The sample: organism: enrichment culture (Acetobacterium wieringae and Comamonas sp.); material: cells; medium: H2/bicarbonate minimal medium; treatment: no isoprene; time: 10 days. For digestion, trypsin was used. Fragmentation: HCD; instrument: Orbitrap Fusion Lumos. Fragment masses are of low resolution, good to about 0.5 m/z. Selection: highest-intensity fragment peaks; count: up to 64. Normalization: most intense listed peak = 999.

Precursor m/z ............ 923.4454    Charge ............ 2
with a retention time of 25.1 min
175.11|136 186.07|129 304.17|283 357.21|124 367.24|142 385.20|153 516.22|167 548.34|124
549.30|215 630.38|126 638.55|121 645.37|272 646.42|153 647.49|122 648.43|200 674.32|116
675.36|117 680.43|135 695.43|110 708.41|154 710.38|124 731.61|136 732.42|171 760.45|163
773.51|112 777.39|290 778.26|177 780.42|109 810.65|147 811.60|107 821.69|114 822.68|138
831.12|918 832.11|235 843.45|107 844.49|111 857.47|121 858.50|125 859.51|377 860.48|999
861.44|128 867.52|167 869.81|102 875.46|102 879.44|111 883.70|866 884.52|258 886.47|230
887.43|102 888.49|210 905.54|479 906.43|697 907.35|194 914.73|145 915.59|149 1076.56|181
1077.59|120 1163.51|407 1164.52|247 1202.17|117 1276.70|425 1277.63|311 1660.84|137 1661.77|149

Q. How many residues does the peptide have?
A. 17 residues long.

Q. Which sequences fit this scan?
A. GQPTSVISTSKDEPDER - confident

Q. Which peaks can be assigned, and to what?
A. 175.11 = y1 | 304.17 = y2 | 516.22 = y4 | 645.37 = y5 | 760.45 = y6 | 888.49 = y7 | 1076.56 = y9 | 1163.51 = y10 | 1276.70 = y11 | 1660.84 = y15 | 831.12 = y15^2 | 186.07 = b2 | 367.24 = b4-NH3 | 914.73 = p-H2O^2 | 1077.59 = y9 M+1 | 1164.52 = y10 M+1 | 1277.63 = y11 M+1 | 1661.77 = y15 M+1

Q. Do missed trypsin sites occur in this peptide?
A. Total missed: 1 (after K11).

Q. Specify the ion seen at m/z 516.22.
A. What appears at m/z 516.22 is y4, namely the last 4 residues (PDER), charge 1+.